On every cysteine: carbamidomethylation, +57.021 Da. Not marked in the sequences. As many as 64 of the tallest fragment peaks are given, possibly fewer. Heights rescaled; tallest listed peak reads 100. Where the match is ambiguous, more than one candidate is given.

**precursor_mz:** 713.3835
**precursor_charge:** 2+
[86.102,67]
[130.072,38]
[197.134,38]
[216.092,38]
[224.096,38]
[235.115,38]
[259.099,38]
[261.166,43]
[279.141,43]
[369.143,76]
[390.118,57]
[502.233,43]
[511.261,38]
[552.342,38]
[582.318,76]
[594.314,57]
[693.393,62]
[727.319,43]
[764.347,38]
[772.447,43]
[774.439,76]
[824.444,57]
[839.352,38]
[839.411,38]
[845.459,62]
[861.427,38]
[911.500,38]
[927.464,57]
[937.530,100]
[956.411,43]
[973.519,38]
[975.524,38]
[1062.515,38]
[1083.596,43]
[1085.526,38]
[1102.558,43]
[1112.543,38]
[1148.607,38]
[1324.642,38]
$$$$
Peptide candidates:
  LPLEELELLLED - 0.90
Mods: none
Molecular formula: C65H108N12O23
Precursor error: -8.8 ppm
Protein match: Nuclear exosome regulator NRDE2 (NRDE2, Q9H7Z3)
Protein positions: 1153-1164
Annotation: b8+ 937.530, b5+ 582.318, b7+ 824.444, y9+ 1102.558, y8+ 973.519

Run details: The sample material stems from Homo sapiens. Conditions of this sample: strain: 201B7 induced pluripotent stem cell line (passage 32); material: cell lysate tryptic digest. enzyme=trypsin. Acquisition instrument: TripleTOF 5600.